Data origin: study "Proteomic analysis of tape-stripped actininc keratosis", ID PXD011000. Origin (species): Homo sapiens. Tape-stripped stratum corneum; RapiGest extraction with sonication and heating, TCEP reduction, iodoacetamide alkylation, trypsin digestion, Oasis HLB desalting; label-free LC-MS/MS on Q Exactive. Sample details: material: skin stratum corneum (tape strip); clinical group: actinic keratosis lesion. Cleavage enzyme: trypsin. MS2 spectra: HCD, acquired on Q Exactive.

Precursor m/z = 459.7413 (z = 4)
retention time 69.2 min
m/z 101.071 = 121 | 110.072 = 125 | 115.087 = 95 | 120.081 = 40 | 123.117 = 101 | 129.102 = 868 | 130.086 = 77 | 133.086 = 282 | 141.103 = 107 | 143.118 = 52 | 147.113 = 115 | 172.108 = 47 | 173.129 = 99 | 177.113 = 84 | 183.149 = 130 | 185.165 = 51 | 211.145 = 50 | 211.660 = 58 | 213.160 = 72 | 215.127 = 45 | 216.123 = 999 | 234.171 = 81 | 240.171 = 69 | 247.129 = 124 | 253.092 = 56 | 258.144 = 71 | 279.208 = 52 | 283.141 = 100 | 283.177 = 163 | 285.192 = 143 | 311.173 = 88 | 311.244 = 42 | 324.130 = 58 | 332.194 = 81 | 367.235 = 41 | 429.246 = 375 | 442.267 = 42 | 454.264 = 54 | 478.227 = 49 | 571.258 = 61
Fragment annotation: 147.11: y1, 332.19: y3, 429.25: y4, 215.13: y4^2, 478.23: y8^2, 571.26: y10^2, 285.19: b2, 130.09: y1-17, 258.14: y2-17, 129.10: a1, 283.14: internal QPG, 324.13: internal ADH, 101.07: immonium Q, 110.07: immonium H
ID: (+57.02)-VKPISLADHC(+57.02)TQPGQK
Certainty: doubtful, 35%